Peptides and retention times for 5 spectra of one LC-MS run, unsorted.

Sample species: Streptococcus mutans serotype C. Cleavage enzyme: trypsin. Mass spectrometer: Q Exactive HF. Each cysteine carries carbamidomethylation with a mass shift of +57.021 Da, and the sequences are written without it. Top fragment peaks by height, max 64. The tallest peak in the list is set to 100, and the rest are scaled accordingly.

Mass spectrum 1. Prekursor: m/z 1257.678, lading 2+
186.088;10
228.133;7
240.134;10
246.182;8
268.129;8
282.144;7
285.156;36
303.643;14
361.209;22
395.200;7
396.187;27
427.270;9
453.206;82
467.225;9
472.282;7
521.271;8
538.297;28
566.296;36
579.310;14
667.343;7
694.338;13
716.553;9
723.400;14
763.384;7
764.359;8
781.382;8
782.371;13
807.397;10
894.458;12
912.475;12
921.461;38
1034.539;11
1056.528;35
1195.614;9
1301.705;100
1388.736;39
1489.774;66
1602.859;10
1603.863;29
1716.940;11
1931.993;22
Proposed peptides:
1. QGVQGITDLITSPGLINLDFADVK - 99%
Fragment assignments: [(186.088, "b2"), (228.133, "int VQ"), (246.182, "y2"), (268.129, "b3-NH3"), (285.156, "b3"), (361.209, "y3"), (395.200, "b4-H2O"), (396.187, "b4-NH3"), (453.206, "b5-NH3"), (566.296, "b6-NH3"), (579.310, "y5"), (667.343, "b7-NH3"), (694.338, "y6"), (781.382, "b8-H2O"), (782.371, "b8-NH3"), (894.458, "b9-H2O"), (912.475, "b9"), (921.461, "y8"), (1034.539, "y9"), (1195.614, "b12-H2O"), (1301.705, "y12"), (1388.736, "y13"), (1489.774, "y14"), (1602.859, "y15")]
RT: 136.5 min

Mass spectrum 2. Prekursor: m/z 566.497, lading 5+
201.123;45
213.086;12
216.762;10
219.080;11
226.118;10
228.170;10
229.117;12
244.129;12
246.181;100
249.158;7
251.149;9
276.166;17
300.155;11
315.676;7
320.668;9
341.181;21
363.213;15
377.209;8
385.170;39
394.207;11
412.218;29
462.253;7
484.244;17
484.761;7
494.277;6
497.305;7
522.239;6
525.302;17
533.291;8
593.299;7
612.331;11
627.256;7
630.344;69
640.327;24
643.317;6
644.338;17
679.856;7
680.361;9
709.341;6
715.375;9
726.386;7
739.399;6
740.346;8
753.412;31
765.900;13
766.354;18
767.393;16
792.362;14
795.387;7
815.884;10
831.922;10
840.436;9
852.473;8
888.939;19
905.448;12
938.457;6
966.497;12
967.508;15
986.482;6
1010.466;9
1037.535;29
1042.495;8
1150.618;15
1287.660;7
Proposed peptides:
1. SLPDKAIDLVDMTAAHLAAQHPATDVK - 99%
Fragment assignments: [(201.123, "b2"), (213.086, "int PD"), (228.170, "y2-H2O"), (229.117, "int ID"), (244.129, "int DK"), (246.181, "y2"), (251.149, "int HL"), (300.155, "int AID"), (315.676, "y6++"), (341.181, "int PDK"), (363.213, "b7++"), (385.170, "int PATD"), (412.218, "b8-NH3++"), (462.253, "y4"), (525.302, "int PDKAI"), (533.291, "y5"), (612.331, "b6"), (630.344, "y6"), (640.327, "int PDKAID"), (644.338, "y12++"), (679.856, "y13++"), (680.361, "y13++ isotope"), (715.375, "y14++"), (765.900, "y15++"), (767.393, "y7"), (840.436, "b8"), (888.939, "y17++"), (938.457, "y18++"), (966.497, "y9"), (967.508, "b19++"), (1037.535, "y10"), (1150.618, "y11"), (1287.660, "y12")]
RT: 91.7 min

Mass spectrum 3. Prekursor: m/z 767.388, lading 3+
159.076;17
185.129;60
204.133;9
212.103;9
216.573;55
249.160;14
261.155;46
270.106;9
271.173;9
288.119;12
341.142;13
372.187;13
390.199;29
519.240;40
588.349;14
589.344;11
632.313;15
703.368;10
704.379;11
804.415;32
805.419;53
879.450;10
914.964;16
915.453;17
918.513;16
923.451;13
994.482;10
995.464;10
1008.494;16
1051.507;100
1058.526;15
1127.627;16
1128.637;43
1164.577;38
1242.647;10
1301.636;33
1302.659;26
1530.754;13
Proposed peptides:
1. IATGEAGGITQHIGAYQIEEGGK - 99%
Fragment assignments: [(159.076, "int TG"), (185.129, "b2"), (204.133, "y2"), (261.155, "y3"), (270.106, "int TGE-H2O"), (288.119, "int TGE"), (372.187, "y4-H2O"), (390.199, "y4"), (519.240, "y5"), (879.450, "y17++"), (914.964, "y18++"), (923.451, "y8"), (994.482, "y9"), (1051.507, "y10"), (1058.526, "y21++"), (1164.577, "y11"), (1301.636, "y12"), (1530.754, "y14")]
RT: 58.9 min

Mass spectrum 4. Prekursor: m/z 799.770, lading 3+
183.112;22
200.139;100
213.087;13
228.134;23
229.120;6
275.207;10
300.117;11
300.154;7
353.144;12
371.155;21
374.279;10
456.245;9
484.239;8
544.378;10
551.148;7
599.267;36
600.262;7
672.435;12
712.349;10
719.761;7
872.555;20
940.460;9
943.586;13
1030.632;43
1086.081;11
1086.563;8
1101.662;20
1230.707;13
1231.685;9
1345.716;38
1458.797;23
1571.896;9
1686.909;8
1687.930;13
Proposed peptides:
1. NLPDSAIDLLDEASATVQGLVKK - 99%
Fragment assignments: [(200.139, "a2"), (213.087, "int PD"), (228.134, "b2"), (229.120, "int ID"), (275.207, "y2"), (300.117, "int PDS"), (300.154, "int AID"), (371.155, "int PDSA"), (374.279, "y3"), (484.239, "int PDSAI"), (544.378, "y5"), (599.267, "int PDSAID"), (672.435, "y6"), (872.555, "y8"), (943.586, "y9"), (1030.632, "y10"), (1101.662, "y11"), (1230.707, "y12"), (1345.716, "y13"), (1458.797, "y14"), (1571.896, "y15"), (1686.909, "y16")]
RT: 140.1 min

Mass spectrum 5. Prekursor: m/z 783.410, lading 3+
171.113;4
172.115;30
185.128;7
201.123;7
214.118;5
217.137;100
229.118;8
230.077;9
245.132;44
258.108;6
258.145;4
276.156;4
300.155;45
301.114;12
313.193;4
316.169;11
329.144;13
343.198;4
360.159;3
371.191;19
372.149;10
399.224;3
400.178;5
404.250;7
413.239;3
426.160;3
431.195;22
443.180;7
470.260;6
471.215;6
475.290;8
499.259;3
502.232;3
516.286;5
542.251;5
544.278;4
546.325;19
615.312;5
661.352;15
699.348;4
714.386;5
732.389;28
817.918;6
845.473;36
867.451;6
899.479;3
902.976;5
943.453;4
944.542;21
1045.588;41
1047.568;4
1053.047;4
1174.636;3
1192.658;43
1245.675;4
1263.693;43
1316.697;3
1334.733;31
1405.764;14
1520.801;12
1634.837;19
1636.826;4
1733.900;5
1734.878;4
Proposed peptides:
1. MLADLAVNDAAAFTVLADAAKEK - 99%
Fragment assignments: [(171.113, "int AV"), (185.128, "int LA"), (201.123, "int TV"), (214.118, "int VN"), (217.137, "a2"), (229.118, "int DL"), (230.077, "int ND"), (245.132, "b2"), (258.108, "int DAA"), (258.145, "y2-H2O"), (276.156, "y2"), (300.155, "int LAD"), (301.114, "int NDA"), (316.169, "b3"), (329.144, "int VND"), (371.191, "int ADLA"), (372.149, "int NDAA"), (399.224, "int DLAV"), (404.250, "y3"), (413.239, "int LADL"), (431.195, "b4"), (475.290, "y4"), (516.286, "a5"), (544.278, "b5"), (546.325, "y5"), (615.312, "b6"), (661.352, "y6"), (714.386, "b7"), (732.389, "y7"), (817.918, "y16++"), (845.473, "y8"), (867.451, "y17++"), (902.976, "y18++"), (943.453, "b9"), (944.542, "y9"), (1045.588, "y10"), (1174.636, "y11-H2O"), (1192.658, "y11"), (1245.675, "y12-H2O"), (1263.693, "y12"), (1334.733, "y13"), (1405.764, "y14"), (1520.801, "y15"), (1634.837, "y16"), (1733.900, "y17")]
RT: 112.8 min